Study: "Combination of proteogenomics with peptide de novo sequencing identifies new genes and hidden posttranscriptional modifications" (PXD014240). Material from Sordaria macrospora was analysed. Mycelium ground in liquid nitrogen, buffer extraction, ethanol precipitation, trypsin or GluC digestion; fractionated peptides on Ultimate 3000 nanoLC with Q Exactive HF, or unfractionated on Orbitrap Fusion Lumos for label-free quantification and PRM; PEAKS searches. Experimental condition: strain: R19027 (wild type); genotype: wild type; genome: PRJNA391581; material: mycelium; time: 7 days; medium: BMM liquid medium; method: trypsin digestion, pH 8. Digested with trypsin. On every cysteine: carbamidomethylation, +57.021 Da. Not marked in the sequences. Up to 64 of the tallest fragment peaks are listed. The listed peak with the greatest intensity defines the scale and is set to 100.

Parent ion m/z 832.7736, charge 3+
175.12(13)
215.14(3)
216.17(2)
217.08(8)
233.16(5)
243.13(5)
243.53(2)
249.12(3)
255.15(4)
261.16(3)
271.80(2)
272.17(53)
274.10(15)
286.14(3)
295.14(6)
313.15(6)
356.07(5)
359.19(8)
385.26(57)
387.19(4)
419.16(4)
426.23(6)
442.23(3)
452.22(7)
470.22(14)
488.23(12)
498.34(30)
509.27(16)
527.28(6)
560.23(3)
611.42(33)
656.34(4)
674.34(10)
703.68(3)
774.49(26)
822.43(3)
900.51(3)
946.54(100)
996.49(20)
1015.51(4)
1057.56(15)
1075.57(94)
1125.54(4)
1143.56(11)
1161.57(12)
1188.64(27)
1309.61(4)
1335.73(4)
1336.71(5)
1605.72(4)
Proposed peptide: TDGLTPSQLTFFLEN[+0.9840]GYLIIPR
Estimated confidence: 0.95
Molecular formula: C116H178N26O35; Precursor error: +1.7 ppm; Cleavages seen: 14 of 21; Protein: Phytanoyl-CoA dioxygenase (SMACR_04372, A0A8S8ZDE0); Taxon: Sordaria macrospora; Residues whose order the peaks leave open: T1-D2, P6-F11, N15-G16
Matched peaks: [(175.12, "y1"), (272.17, "y2"), (385.26, "y3"), (498.34, "y4"), (611.42, "y5"), (774.49, "y6"), (946.54, "y8"), (1075.57, "y9"), (1188.64, "y10"), (1335.73, "y11"), (217.08, "b2"), (274.10, "b3"), (387.19, "b4"), (488.23, "b5"), (1161.57, "b11"), (255.15, "y2-NH3"), (1057.56, "y9-H2O"), (470.22, "b5-H2O"), (996.49, "b10-H2O"), (1143.56, "b11-H2O"), (359.19, "a4"), (215.14, "internal LT"), (233.16, "internal FL-CO"), (243.13, "internal LE"), (249.12, "internal TF"), (261.16, "internal FL"), (286.14, "internal DGL"), (295.14, "internal PSQ-H2O"), (313.15, "internal PSQ"), (426.23, "internal PSQL"), (527.28, "internal PSQLT")]